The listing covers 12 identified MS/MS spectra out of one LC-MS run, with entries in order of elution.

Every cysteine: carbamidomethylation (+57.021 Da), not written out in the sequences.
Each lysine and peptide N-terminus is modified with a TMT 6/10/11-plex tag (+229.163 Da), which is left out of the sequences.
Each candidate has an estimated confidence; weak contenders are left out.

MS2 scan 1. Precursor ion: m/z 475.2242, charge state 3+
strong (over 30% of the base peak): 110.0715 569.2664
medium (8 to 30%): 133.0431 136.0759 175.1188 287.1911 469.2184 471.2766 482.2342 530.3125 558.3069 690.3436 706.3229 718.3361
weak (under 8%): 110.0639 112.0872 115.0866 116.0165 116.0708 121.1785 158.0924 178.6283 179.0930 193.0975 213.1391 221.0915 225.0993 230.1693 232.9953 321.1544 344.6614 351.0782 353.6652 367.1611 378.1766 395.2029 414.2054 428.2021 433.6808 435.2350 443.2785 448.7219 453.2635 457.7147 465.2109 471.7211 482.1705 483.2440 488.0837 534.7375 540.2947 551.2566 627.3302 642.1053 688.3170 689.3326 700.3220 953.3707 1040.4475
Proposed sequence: GPSSCHSSGYR
Confidence: confident
Modifications: only the fixed ones; Intensity explained: 85%; Protein: Zinc finger protein 185 with LIM domain (ZNF185, A0A8V0YIF5); Position in protein: 119-129; Protein's organism: Gallus gallus; Measured neutral mass: 1422.651 Da
Peaks accounted for:
- 175.12: y1
- 395.20: y3
- 482.23: y4
- 569.27: y5
- 706.32: y6
- 353.67: y6++
- 433.68: y7++
- 287.19: b1
- 471.28: b3
- 558.31: b4
- 718.34: b5
- 428.20: b6++
- 471.72: b7++
- 158.09: y1-NH3
- 321.15: y2-NH3
- 378.18: y3-NH3
- 465.21: y4-NH3
- 551.26: y5-H2O
- 688.32: y6-H2O
- 344.66: y6-H2O++
- 453.26: b3-H2O
- 540.29: b4-H2O
- 700.32: b5-H2O
- 534.74: b9-H2O++
- 443.28: a3
- 530.31: a4
- 690.34: a5
- 469.22: p-H2O+++
- 193.10: internal-GY-CO
- 221.09: internal-GY
- 225.10: internal-HS
- 110.07: imm H
- 112.09: imm R-NH3
- 133.04: imm C(cam)
- 136.08: imm Y
- 230.17: tag ion

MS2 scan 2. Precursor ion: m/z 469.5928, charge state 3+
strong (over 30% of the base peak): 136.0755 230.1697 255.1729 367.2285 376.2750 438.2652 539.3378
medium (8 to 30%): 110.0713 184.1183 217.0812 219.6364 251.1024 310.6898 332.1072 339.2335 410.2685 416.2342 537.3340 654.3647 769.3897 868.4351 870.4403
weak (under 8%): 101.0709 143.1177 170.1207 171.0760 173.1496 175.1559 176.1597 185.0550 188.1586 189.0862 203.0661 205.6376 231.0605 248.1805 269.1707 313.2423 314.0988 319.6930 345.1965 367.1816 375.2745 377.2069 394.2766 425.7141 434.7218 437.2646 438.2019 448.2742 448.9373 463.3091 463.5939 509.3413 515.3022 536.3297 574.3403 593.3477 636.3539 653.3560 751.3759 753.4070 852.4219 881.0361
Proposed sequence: HAVTDDYK
Confidence: confident
Modifications: only the fixed ones; Intensity explained: 80%; Protein: non-specific serine/threonine protein kinase (MAPKAPK3, A0A8V1ACK0); Position in protein: 77-84; Protein's organism: Gallus gallus; Measured neutral mass: 1405.757 Da
Peaks accounted for:
- 376.28: y1
- 539.34: y2
- 654.36: y3
- 769.39: y4
- 870.44: y5
- 367.23: b1
- 184.12: b1++
- 438.27: b2
- 219.64: b2++
- 537.33: b3
- 269.17: b3++
- 319.69: b4++
- 753.41: b5
- 377.21: b5++
- 868.44: b6
- 434.72: b6++
- 636.35: y3-H2O
- 751.38: y4-H2O
- 852.42: y5-H2O
- 310.69: b4-H2O++
- 425.71: b6-H2O++
- 339.23: a1
- 410.27: a2
- 509.34: a3
- 463.59: p-H2O+++
- 189.09: internal-TD-CO
- 203.07: internal-DD-CO
- 217.08: internal-TD
- 231.06: internal-DD
- 314.10: internal-TDD-H2O
- 332.11: internal-TDD
- 110.07: imm H
- 136.08: imm Y
- 230.17: tag ion

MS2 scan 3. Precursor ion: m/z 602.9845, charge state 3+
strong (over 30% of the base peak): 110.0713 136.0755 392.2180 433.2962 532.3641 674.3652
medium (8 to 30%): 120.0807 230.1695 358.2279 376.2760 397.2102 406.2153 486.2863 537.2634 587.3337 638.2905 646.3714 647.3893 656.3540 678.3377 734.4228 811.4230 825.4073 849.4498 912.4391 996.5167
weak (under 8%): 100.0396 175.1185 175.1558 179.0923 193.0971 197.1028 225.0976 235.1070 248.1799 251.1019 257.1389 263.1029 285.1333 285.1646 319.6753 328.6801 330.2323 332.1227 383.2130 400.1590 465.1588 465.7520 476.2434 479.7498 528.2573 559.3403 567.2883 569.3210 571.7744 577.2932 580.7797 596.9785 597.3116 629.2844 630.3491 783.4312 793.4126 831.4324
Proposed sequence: QQTSHFDSDVGK
Confidence: confident
Modifications: only the fixed ones; Intensity explained: 79%; Measured neutral mass: 1805.932 Da
Peaks accounted for:
- 376.28: y1
- 433.30: y2
- 532.36: y3
- 647.39: y4
- 734.42: y5
- 849.45: y6
- 996.52: y7
- 567.29: y8++
- 358.23: b1
- 486.29: b2
- 587.33: b3
- 674.37: b4
- 811.42: b5
- 406.22: b5++
- 479.75: b6++
- 537.26: b7++
- 580.78: b8++
- 638.29: b9++
- 831.43: y6-H2O
- 569.32: b3-H2O
- 656.35: b4-H2O
- 793.41: b5-H2O
- 397.21: b5-H2O++
- 528.26: b7-H2O++
- 571.77: b8-H2O++
- 629.28: b9-H2O++
- 330.23: a1
- 559.34: a3
- 646.37: a4
- 783.43: a5
- 596.98: p-H2O+++
- 597.31: p-NH3+++
- 197.10: internal-SH-CO
- 225.10: internal-SH
- 235.11: internal-FD-CO
- 257.14: internal-HF-CO
- 263.10: internal-FD
- 285.13: internal-HF
- 400.16: internal-HFD
- 465.16: internal-FDSD
- 110.07: imm H
- 120.08: imm F
- 230.17: tag ion

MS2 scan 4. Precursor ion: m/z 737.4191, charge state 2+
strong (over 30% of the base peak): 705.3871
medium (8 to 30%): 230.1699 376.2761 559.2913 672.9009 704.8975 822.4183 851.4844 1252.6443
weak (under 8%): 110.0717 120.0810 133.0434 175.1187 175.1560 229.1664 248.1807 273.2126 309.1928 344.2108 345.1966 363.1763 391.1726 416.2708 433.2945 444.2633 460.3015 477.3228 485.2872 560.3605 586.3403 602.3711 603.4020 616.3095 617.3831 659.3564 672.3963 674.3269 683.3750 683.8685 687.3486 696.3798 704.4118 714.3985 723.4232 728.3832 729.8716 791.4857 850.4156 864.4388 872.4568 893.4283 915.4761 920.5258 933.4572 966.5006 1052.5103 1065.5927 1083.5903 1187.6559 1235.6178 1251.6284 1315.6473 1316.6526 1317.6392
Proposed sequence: NLEQASPEK
Confidence: probable
Modifications: only the fixed ones; Intensity explained: 11%; Protein: AT-rich interactive domain-containing protein 4A (ARID4A, A0A8V0Z0L9); Position in protein: 897-905; Protein's organism: Gallus gallus; Measured neutral mass: 1472.824 Da
Peaks accounted for:
- 376.28: y1
- 602.37: y3
- 344.21: b1
- 586.34: b3
- 714.40: b4
- 230.17: tag ion

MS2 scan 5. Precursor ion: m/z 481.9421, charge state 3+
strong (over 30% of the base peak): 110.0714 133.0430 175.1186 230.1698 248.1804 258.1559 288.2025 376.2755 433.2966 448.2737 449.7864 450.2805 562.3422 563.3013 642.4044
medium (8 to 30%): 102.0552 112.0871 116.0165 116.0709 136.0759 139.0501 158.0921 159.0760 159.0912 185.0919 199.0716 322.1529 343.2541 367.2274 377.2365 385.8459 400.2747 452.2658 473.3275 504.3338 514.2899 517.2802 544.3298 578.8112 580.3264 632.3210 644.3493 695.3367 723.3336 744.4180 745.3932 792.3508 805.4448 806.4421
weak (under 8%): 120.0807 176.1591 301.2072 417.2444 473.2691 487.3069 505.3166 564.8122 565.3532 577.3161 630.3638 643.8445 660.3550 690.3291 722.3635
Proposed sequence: VALGGREDELR
Confidence: probable
Modifications: only the fixed ones; Intensity explained: 22%; Protein: Coiled-coil domain-containing protein 22 (CCDC22, A0A8K1A4M6); Position in protein: 373-383; Protein's organism: Gallus gallus; Measured neutral mass: 1442.804 Da
Peaks accounted for:
- 175.12: y1
- 288.20: y2
- 417.24: y3
- 400.27: b2
- 514.29: b8++
- 578.81: b9++
- 158.09: y1-NH3
- 322.15: y5-H2O++
- 102.06: imm E
- 112.09: imm R-NH3
- 230.17: tag ion

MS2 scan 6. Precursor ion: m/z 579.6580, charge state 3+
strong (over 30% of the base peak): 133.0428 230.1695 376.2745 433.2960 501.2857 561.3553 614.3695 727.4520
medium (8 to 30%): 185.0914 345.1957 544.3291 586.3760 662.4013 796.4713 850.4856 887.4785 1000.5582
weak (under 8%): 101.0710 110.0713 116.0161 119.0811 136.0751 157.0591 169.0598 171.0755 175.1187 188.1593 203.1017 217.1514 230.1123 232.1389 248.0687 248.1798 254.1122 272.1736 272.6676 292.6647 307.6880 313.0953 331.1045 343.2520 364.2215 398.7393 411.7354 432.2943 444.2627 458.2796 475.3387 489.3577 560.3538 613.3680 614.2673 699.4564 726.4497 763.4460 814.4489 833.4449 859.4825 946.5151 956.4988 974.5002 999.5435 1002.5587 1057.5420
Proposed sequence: DVGLLCSTTQGK
Confidence: confident
Modifications: only the fixed ones; Intensity explained: 77%; Protein: Alpha-mannosidase (MAN2A1, A0A8V0Y7C8); Position in protein: 1092-1103; Protein's organism: Gallus gallus; Measured neutral mass: 1735.952 Da
Peaks accounted for:
- 376.27: y1
- 433.30: y2
- 217.15: y2++
- 561.36: y3
- 662.40: y4
- 763.45: y5
- 850.49: y6
- 345.20: b1
- 444.26: b2
- 501.29: b3
- 614.37: b4
- 727.45: b5
- 887.48: b6
- 544.33: y3-NH3
- 272.67: y3-NH3++
- 956.50: b7-H2O
- 1057.54: b8-H2O
- 586.38: a4
- 699.46: a5
- 859.48: a6
- 185.09: internal-TT-H2O
- 203.10: internal-TT
- 230.11: internal-TQ
- 248.07: internal-CS
- 101.07: imm Q
- 133.04: imm C(cam)
- 230.17: tag ion

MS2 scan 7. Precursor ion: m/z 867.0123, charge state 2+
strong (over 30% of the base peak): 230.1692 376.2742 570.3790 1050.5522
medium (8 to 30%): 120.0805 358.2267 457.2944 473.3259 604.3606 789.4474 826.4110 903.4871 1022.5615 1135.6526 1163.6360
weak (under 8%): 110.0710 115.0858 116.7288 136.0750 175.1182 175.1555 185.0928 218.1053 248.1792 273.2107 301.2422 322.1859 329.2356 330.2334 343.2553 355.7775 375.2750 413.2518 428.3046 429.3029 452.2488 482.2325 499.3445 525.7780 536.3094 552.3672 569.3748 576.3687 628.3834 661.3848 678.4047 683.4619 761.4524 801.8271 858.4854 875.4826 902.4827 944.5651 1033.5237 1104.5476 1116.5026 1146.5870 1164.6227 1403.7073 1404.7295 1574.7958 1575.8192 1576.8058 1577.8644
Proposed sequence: QVFGQNFIPPK
Confidence: confident
Modifications: only the fixed ones; Intensity explained: 73%; Protein: Calcium-transporting ATPase (ATP2B4, A0A1D5PJX0); Position in protein: 79-89; Protein's organism: Gallus gallus; Measured neutral mass: 1732.010 Da
Peaks accounted for:
- 376.27: y1
- 473.33: y2
- 570.38: y3
- 683.46: y4
- 944.57: y6
- 358.23: b1
- 457.29: b2
- 604.36: b3
- 661.38: b4
- 789.45: b5
- 903.49: b6
- 1050.55: b7
- 1163.64: b8
- 552.37: y3-H2O
- 1033.52: b7-NH3
- 330.23: a1
- 429.30: a2
- 576.37: a3
- 761.45: a5
- 1022.56: a7
- 120.08: imm F
- 230.17: tag ion

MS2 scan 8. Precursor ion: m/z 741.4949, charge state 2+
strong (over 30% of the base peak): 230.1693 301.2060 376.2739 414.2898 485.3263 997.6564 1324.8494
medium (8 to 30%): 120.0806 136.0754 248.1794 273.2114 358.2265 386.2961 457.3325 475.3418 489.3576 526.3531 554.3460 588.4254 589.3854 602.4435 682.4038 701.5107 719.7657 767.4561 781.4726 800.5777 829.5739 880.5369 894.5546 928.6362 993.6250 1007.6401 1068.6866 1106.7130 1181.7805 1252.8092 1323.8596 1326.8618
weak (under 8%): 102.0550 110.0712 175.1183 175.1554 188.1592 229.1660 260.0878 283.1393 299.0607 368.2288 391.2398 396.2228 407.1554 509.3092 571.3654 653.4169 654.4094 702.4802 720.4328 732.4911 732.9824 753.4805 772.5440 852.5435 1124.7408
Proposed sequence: ALAPAGGIILK
Confidence: confident
Modifications: only the fixed ones; Intensity explained: 59%; Protein: Ubiquitin carboxyl-terminal hydrolase 40 (USP40, A0A8V0Y882); Position in protein: 709-719; Protein's organism: Gallus gallus; Measured neutral mass: 1480.975 Da
Peaks accounted for:
- 376.27: y1
- 489.36: y2
- 602.44: y3
- 772.54: y5
- 829.57: y6
- 997.66: y8
- 1068.69: y9
- 1181.78: y10
- 301.21: b1
- 414.29: b2
- 485.33: b3
- 653.42: b5
- 767.46: b7
- 880.54: b8
- 993.63: b9
- 1106.71: b10
- 273.21: a1
- 386.30: a2
- 457.33: a3
- 852.54: a8
- 732.49: p-H2O++
- 732.98: p-NH3++
- 283.14: internal-PAGG
- 396.22: internal-PAGGI
- 509.31: internal-PAGGII
- 230.17: tag ion
Apparently also in the isolation window: AGPVQVLIVK (2+, m/z 741.49): b2 358.23, y2 475.34, b4 554.35, y3 588.43, b5 682.40, y4 701.51, b6 781.47, y5 800.58, b7 894.55, y6 928.64, b8 1007.64

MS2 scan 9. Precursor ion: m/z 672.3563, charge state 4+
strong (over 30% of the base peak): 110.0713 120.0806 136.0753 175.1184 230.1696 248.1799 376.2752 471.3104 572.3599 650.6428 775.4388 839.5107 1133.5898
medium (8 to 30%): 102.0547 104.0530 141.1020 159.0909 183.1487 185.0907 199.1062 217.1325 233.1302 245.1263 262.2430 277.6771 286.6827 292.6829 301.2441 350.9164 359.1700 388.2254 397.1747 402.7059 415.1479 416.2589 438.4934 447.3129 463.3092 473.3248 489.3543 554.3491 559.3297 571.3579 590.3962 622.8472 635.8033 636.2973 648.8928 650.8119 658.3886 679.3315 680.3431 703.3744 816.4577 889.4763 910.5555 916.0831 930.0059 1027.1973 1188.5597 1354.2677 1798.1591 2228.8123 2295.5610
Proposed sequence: LQTPIGAPSDDQTPFNPYVLQR
Confidence: probable
Modifications: only the fixed ones; Intensity explained: 39%; Protein: Tyrosine-protein kinase SYK (SYK, F1N9Y5); Position in protein: 282-303; Protein's organism: Gallus gallus; Measured neutral mass: 2685.396 Da
Peaks accounted for:
- 175.12: y1
- 416.26: y3
- 775.44: y6
- 388.23: y6++
- 889.48: y7
- 1133.59: y9
- 471.31: b2
- 572.36: b3
- 839.51: b6
- 910.56: b7
- 554.35: b3-H2O
- 359.17: internal-PFN
- 120.08: imm F
- 136.08: imm Y
- 230.17: tag ion

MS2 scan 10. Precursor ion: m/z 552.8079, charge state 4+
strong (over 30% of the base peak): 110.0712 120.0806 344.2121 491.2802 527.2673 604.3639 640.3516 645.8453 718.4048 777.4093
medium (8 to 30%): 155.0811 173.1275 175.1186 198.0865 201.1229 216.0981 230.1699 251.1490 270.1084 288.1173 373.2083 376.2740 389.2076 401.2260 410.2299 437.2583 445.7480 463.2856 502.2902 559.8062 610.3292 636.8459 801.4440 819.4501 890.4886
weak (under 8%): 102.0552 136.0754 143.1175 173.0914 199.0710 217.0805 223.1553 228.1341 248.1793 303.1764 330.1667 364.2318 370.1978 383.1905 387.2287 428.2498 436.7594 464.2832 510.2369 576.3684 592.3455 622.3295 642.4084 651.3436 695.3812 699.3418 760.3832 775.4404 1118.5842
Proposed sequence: NFLNTVATDIIHLHSQR
Confidence: confident
Modifications: only the fixed ones; Intensity explained: 87%; Protein: ATP binding cassette subfamily F member 3 (ABCF3, A0A8V0YXV2); Position in protein: 387-403; Protein's organism: Gallus gallus; Measured neutral mass: 2207.202 Da
Peaks accounted for:
- 175.12: y1
- 303.18: y2
- 527.27: y4
- 640.35: y5
- 777.41: y6
- 389.21: y6++
- 890.49: y7
- 445.75: y7++
- 502.29: y8++
- 559.81: y9++
- 610.33: y10++
- 645.85: y11++
- 695.38: y12++
- 344.21: b1
- 491.28: b2
- 604.36: b3
- 718.40: b4
- 819.45: b5
- 510.24: y4-NH3
- 760.38: y6-NH3
- 636.85: y11-H2O++
- 801.44: b5-H2O
- 463.29: a2
- 576.37: a3
- 155.08: internal-AT-H2O
- 173.09: internal-AT
- 173.13: internal-TV-CO
- 198.09: internal-NT-H2O
- 199.07: internal-TD-H2O
- 201.12: internal-TV
- 216.10: internal-NT
- 217.08: internal-TD
- 223.16: internal-IH-CO
- 228.13: internal-LN
- 251.15: internal-IH
- 270.11: internal-ATD-H2O
- 288.12: internal-ATD
- 330.17: internal-TDI
- 364.23: internal-IIH
- 373.21: internal-TVAT
- 428.25: internal-LNTV
- 110.07: imm H
- 120.08: imm F
- 230.17: tag ion

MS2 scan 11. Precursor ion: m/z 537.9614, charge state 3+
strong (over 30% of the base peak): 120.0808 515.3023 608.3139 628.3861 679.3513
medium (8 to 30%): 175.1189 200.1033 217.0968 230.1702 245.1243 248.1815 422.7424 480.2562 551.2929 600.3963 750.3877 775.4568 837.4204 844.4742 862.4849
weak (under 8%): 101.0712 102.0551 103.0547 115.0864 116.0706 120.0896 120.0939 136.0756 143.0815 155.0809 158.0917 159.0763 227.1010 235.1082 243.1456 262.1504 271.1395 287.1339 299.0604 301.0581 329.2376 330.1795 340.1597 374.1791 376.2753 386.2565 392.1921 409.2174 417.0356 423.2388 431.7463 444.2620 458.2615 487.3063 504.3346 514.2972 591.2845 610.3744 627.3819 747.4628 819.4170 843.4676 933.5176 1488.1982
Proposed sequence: VGEIFSAAGAAFSR
Confidence: confident
Modifications: only the fixed ones; Intensity explained: 84%; Protein: Uncharacterized protein (CUNH17orf49, A0A8V0X7E6); Position in protein: 321-334; Protein's organism: Gallus gallus; Measured neutral mass: 1610.862 Da
Peaks accounted for:
- 175.12: y1
- 262.15: y2
- 409.22: y3
- 480.26: y4
- 551.29: y5
- 608.31: y6
- 679.35: y7
- 750.39: y8
- 837.42: y9
- 329.24: b1
- 386.26: b2
- 515.30: b3
- 628.39: b4
- 775.46: b5
- 862.48: b6
- 933.52: b7
- 158.09: y1-NH3
- 245.12: y2-NH3
- 392.19: y3-NH3
- 591.28: y6-NH3
- 819.42: y9-H2O
- 610.37: b4-H2O
- 844.47: b6-H2O
- 487.31: a3
- 747.46: a5
- 115.09: internal-AA-CO
- 143.08: internal-AA
- 159.08: internal-SA
- 200.10: internal-AAG
- 217.10: internal-FS-H2O
- 235.11: internal-FS
- 271.14: internal-AAGA
- 287.13: internal-SAAG
- 102.06: imm E
- 120.08: imm F
- 230.17: tag ion

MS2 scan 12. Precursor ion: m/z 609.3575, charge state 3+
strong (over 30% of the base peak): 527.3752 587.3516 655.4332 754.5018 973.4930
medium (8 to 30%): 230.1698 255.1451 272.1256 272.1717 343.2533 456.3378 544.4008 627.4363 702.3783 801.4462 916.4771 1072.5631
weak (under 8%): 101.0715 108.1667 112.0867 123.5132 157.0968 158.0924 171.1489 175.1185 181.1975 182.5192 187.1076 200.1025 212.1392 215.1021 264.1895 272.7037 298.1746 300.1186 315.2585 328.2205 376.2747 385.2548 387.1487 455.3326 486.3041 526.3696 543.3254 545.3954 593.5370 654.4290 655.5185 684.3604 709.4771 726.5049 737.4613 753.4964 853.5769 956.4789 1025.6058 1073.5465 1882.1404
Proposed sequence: ILAQVVGDVDTTLPR
Confidence: confident
Modifications: only the fixed ones; Intensity explained: 85%; Protein: 116 kDa U5 small nuclear ribonucleoprotein component (EFTUD2, Q5F3X4); Position in protein: 380-394; Protein's organism: Gallus gallus; Measured neutral mass: 1825.051 Da
Peaks accounted for:
- 175.12: y1
- 272.17: y2
- 385.25: y3
- 486.30: y4
- 587.35: y5
- 702.38: y6
- 801.45: y7
- 916.48: y8
- 973.49: y9
- 1072.56: y10
- 343.25: b1
- 456.34: b2
- 527.38: b3
- 655.43: b4
- 754.50: b5
- 853.58: b6
- 158.09: y1-NH3
- 255.15: y2-NH3
- 684.36: y6-H2O
- 315.26: a1
- 627.44: a4
- 726.50: a5
- 157.10: internal-VG
- 187.11: internal-DV-CO
- 200.10: internal-AQ
- 215.10: internal-DV
- 272.13: internal-VGD
- 387.15: internal-GDVD
- 101.07: imm Q
- 112.09: imm R-NH3
- 230.17: tag ion

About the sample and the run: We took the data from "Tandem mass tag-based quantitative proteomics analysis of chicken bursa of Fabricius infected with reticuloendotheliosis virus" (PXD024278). The sample analysed here came from Gallus gallus. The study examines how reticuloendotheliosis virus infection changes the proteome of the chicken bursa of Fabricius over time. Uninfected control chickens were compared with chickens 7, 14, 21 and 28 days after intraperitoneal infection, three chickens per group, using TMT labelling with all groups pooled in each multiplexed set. Sample details: strain: specific-pathogen-free chicken; material: bursa of Fabricius; fraction: 5. Digestion was done with trypsin. MS instrument: Q Exactive Plus | fragmentation: HCD.